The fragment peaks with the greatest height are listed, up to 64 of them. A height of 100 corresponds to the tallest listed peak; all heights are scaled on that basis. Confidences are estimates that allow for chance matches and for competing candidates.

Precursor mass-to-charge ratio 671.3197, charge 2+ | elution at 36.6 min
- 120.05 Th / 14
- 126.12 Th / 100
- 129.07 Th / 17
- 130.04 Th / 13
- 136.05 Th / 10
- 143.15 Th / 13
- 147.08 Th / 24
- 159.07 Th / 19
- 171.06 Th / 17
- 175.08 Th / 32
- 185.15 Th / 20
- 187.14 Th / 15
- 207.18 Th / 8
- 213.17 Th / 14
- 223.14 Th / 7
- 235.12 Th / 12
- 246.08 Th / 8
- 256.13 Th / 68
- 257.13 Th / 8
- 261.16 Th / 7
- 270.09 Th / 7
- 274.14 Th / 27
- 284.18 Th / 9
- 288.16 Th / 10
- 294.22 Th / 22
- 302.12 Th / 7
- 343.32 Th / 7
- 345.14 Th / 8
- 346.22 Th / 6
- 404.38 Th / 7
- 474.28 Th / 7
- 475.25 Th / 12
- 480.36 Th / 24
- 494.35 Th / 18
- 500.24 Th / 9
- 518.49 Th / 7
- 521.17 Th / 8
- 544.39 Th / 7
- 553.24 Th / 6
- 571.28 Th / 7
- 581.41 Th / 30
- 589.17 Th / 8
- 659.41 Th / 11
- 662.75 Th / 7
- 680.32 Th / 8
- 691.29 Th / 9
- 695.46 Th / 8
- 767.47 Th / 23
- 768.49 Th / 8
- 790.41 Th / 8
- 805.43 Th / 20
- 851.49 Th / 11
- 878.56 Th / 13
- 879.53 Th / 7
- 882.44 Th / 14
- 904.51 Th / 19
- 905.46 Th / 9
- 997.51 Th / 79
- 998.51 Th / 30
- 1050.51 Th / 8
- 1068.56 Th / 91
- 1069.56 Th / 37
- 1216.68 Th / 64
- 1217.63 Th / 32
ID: SSVADDSVTWFK
Conf.: secure
PTMs: none | Chemical formula: C60H88N14O21 | Share of listed intensity explained: 50% | Protein's organism: Ruminiclostridium cellulolyticum
Annotation: 120.05: immonium F, 129.07: y1-18, 147.08: a2 or y1, 159.07: immonium W, 175.08: b2, 246.08: a3, 256.13: b3-18, 274.14: b3, 294.22: y2, 345.14: b4, 480.36: y3, 581.41: y4, 680.32: y5, 767.47: y6, 768.49: y6 13C, 882.44: y7, 997.51: y8, 998.51: y8 13C, 1050.51: y9-18, 1068.56: y9, 1069.56: y9 13C

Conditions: The sample: organism: Ruminiclostridium cellulolyticum + Desulfovibrio vulgaris + Methanospirillum hungatei + Methanosaeta concilii; strain: H10 + Hildenborough + JF-1 + GP6; material: cells (quad-culture cell pellet); medium: modified VM medium with 10 g/L cellulose. Proteolysis: trypsin. Precursors were fragmented using HCD; instrument: LTQ Orbitrap Elite. The fragment scans are low resolution (about ±0.5 m/z).